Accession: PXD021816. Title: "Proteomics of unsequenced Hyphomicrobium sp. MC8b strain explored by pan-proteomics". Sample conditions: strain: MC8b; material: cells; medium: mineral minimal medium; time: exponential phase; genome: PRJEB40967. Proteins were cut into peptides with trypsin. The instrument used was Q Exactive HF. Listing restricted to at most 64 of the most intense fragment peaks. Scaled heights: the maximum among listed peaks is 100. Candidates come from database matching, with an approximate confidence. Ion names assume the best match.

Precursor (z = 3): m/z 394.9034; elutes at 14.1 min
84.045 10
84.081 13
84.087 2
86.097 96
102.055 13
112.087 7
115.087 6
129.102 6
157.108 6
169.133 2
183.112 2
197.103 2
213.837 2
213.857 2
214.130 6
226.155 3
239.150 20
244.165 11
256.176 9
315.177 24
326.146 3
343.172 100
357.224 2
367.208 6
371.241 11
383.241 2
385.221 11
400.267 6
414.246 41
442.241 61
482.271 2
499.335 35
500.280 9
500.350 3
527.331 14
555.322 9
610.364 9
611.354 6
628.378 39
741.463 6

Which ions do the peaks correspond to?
[(244.165, "y2"), (400.267, "y3"), (499.335, "y4"), (628.378, "y5"), (741.463, "y6"), (214.130, "b2"), (343.172, "b3"), (442.241, "b4"), (555.322, "b5"), (129.102, "y1-H2O"), (226.155, "y2-H2O"), (383.241, "y3-NH3"), (610.364, "y5-H2O"), (611.354, "y5-NH3"), (197.103, "b2-NH3"), (326.146, "b3-NH3"), (315.177, "a3"), (414.246, "a4"), (527.331, "a5"), (256.176, "VR internal"), (367.208, "EVR-H2O internal"), (385.221, "EVR internal"), (482.271, "EVRP internal"), (84.045, "Imm-E-H2O"), (84.081, "Imm-K-NH3"), (86.097, "Imm-L/I"), (102.055, "Imm-E"), (112.087, "Imm-R-NH3")]

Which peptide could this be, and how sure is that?
RGEVIEVRPK, 0.99

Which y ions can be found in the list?
y2, y3, y4, y5 and y6.

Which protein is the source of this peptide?
Large ribosomal subunit protein uL24 (rplX, N0B5A9, Hyphomicrobium denitrificans), residues 23 to 32.

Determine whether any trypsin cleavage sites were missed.
Number missed: 1, directly after R1.